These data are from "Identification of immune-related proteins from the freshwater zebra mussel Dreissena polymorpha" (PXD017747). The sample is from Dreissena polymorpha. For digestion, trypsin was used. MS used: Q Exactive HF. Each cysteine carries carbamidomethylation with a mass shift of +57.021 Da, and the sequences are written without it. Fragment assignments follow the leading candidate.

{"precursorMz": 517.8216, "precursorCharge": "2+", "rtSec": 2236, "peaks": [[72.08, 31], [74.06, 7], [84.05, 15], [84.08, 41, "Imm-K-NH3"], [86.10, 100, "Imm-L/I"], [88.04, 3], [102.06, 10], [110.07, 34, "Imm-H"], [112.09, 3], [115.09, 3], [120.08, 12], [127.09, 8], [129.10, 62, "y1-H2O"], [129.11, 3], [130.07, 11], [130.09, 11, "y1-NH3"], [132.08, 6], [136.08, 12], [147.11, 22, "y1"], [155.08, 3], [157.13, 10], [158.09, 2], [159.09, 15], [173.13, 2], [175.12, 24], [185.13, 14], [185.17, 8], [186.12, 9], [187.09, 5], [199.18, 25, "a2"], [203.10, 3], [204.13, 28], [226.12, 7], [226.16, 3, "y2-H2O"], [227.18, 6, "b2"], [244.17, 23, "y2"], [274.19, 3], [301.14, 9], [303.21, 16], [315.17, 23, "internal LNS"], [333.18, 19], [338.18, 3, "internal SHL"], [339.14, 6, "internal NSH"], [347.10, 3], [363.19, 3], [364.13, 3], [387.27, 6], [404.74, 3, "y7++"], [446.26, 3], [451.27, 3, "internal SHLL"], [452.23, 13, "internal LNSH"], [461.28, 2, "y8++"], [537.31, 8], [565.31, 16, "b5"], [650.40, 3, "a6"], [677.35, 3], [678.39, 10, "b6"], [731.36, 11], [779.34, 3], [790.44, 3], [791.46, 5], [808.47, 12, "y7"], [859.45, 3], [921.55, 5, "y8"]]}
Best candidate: ILNSHLLPK 0.95
Mods: none | Formula: C48H83N13O12 | Error: +0.2 ppm | Backbone bonds with an ion: 6 of 8 | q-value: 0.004 | Residues the ladder does not order: N3-H5